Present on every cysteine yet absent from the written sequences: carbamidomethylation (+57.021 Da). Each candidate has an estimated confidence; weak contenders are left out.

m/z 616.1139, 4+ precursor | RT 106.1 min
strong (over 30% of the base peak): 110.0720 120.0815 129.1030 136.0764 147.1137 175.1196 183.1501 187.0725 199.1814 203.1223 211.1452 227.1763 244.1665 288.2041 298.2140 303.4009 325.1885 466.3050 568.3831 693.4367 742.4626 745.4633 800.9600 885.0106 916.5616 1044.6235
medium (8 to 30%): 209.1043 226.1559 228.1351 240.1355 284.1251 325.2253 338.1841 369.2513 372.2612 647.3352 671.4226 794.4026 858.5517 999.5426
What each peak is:
y1 147.1137
y2 244.1665
y3 372.2612
y5 568.3831
y8 916.5616
y9 1044.6235
y14(2+) 800.9600
y16(2+) 885.0106
b2 227.1763
b3 298.2140
b4 369.2513
b5 466.3050
b7 693.4367
y1-H2O 129.1030
y2-H2O 226.1559
a2 199.1814
PI-CO internal 183.1501
AD internal 187.0725
PI internal 211.1452
IN internal 228.1351
AAP internal 240.1355
PAD internal 284.1251
PIN internal 325.1885
PVK internal 325.2253
Imm-Y 136.0764
First choice: ILAAPINPADINTIQGKYPVKPK
Certainty: 99%
Calculated mass: 2460.4104 Da | Explained intensity: 66% | Bonds covered: 12 of 22 | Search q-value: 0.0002 | Neutral mass: 2460.426 Da | Order not shown by the fragments: I6-N7, P8-A9, D10-I14, G16-Y18, P19-V20

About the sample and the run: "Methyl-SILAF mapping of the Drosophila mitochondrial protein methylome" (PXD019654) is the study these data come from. The sample was sourced from Drosophila melanogaster. The proteins had been digested by trypsin. Method used for fragmentation: HCD.